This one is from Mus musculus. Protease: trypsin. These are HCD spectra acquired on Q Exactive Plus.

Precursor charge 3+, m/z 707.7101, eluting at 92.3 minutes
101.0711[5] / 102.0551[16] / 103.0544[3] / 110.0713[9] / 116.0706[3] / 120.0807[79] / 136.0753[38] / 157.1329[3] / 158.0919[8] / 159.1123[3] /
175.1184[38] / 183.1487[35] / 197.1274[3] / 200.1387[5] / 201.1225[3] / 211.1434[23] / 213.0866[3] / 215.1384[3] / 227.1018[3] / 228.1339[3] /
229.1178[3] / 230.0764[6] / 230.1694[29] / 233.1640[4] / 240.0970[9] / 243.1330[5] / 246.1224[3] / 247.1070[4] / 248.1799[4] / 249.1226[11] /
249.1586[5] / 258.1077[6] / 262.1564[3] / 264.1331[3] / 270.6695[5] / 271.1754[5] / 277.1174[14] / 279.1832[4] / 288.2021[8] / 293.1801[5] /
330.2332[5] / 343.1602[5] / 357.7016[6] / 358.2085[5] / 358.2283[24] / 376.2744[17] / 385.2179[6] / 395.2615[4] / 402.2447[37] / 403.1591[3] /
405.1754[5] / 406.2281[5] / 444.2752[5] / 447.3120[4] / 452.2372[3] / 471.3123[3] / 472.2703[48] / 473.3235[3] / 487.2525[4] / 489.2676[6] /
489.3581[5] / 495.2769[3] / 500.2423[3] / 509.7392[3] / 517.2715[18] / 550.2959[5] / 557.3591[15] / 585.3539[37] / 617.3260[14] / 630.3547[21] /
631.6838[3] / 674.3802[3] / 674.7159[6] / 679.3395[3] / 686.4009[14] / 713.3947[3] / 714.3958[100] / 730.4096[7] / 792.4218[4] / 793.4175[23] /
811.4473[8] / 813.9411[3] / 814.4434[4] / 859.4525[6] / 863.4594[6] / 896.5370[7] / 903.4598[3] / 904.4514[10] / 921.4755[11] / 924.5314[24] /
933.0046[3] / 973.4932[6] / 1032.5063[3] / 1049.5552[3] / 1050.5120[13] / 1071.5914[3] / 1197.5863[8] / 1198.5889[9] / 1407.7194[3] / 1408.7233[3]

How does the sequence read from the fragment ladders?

Charge 3+ and m/z 707.7101 put the neutral mass of the precursor at 2120.108 Da.

With water plus a proton (19.018) as the starting point, the y ladder from the C-terminus reads:
y1 175.1184: +156.1006 = R
y? 550.2959: +375.1775 = a gap (residues unknown)
y? 679.3395: +129.0436 = E
y? 792.4218: +113.0823 = L/I
y? 863.4594: +71.0376 = A
y? 1049.5552: +186.0958 = a gap that may be W, or S + V (this step gives no order)
The gap from the last y ion to the whole peptide (MH+) is 1071.56, which corresponds to a gap (residues unknown)

From a start of one proton (1.007), the b ions read from the N-terminal end:
b1 358.2283: +357.2210 = Q with the terminal +229.16
b2 489.2676: +131.0393 = M
b3 617.3260: +128.0584 = Q
b4 730.4096: +113.0836 = L/I
b5 859.4525: +129.0429 = E
b6 973.4932: +114.0407 = N

From b 973.4932, y 1049.5552 and the neutral mass: 99.07 = V

The steps fix [+229.1629]-QMQLENV[186.0958]ALE[375.1775]R, where a mass stands for residues that they leave open. L = Leu or Ile.

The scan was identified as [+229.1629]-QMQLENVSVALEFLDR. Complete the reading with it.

186.0958 = SV (calculated 186.100)
375.1775 = FLD (calculated 375.179)
The peptide's calculated mass is 2120.114 Da.

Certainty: 0.98
Annotation:
* 120.0807 = imm(F)
* 175.1184 = y1
* 230.1694 = tag ion
* 358.2283 = b1
* 102.0551 = imm(E)
* 617.3260 = b3
* 158.0919 = y1-NH3
* 730.4096 = b4
* 859.4525 = b5
* 385.2179 = y3-H2O
* 973.4932 = b6
* 863.4594 = y7
* 489.2676 = b2
* 101.0711 = imm(Q)
* 330.2332 = a1
* 550.2959 = y4
* 343.1602 = int ENV
* 792.4218 = y6
* 679.3395 = y5
* 1049.5552 = y9
Apparently also in the isolation window: [+229.1629]-QNLEPLFEQYINNLR (3+, m/z 707.38): y2 288.2021, y3 402.2447, b2 472.2703, b3 585.3539, b4 714.3958, b5 811.4473, b6 924.5314